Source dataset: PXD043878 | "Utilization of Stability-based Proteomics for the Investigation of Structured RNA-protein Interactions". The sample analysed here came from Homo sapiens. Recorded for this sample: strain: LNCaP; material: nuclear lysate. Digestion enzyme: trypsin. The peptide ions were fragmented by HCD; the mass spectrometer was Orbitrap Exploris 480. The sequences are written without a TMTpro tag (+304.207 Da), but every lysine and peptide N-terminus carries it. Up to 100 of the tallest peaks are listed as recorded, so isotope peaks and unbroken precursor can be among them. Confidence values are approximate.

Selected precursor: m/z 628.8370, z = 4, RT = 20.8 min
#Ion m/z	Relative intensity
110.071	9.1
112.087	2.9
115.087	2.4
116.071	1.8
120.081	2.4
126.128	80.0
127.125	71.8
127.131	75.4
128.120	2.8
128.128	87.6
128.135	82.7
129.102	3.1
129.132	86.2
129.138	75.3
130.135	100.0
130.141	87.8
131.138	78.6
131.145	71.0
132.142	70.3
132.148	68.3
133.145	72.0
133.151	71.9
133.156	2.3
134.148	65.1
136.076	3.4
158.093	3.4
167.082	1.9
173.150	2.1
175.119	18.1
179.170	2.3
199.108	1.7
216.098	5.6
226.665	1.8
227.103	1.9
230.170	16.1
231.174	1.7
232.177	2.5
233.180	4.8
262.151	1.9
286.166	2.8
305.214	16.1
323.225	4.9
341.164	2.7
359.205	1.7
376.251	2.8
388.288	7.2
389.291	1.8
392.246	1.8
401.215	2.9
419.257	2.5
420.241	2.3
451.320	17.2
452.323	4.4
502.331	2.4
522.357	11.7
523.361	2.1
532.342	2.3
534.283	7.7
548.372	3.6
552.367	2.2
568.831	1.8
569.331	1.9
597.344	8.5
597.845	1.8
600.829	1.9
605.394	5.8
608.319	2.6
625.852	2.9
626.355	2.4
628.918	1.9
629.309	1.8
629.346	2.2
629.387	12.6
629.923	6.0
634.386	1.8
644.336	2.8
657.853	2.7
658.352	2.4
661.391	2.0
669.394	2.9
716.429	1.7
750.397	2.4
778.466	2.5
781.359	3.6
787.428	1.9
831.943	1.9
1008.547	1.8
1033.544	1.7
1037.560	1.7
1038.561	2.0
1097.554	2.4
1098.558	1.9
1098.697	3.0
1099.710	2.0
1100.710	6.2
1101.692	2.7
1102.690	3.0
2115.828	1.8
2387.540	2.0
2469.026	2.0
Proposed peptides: {"GGDM[+15.9949]SKNVSQSQM[+15.9949]AK": 0.99}
Modified residues: oxidation on M4 and oxidation on M13
Molecular formula: C85[13C]21H181N23[15N]6O35S2
Precursor error: -2.1 ppm
Matched intensity: 85%
Bonds covered: 7 of 14
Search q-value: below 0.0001
Organism: Homo sapiens
Matched peaks: 451.320 is y1 +K, 522.357 is y2 +A, 669.394 is y3 +M[+15.9949], 419.257 is b2 +GG, 534.283 is b3 +D, 600.829 is b6++ +M[+15.9949]SK, 657.853 is b7++ +N, 605.394 is y3-CH4SO, 305.214 is cleaved tag, 126.128 is tag reporter, 127.125 is tag reporter, 127.131 is tag reporter, 128.128 is tag reporter, 128.135 is tag reporter, 129.132 is tag reporter, 129.138 is tag reporter, 130.135 is tag reporter, 130.141 is tag reporter, 131.138 is tag reporter, 131.145 is tag reporter, 132.142 is tag reporter, 132.148 is tag reporter, 133.145 is tag reporter, 133.151 is tag reporter, 133.156 is tag reporter, 134.148 is tag reporter, 452.323 is y1 isotope, 523.361 is y2 isotope, 658.352 is b7++ isotope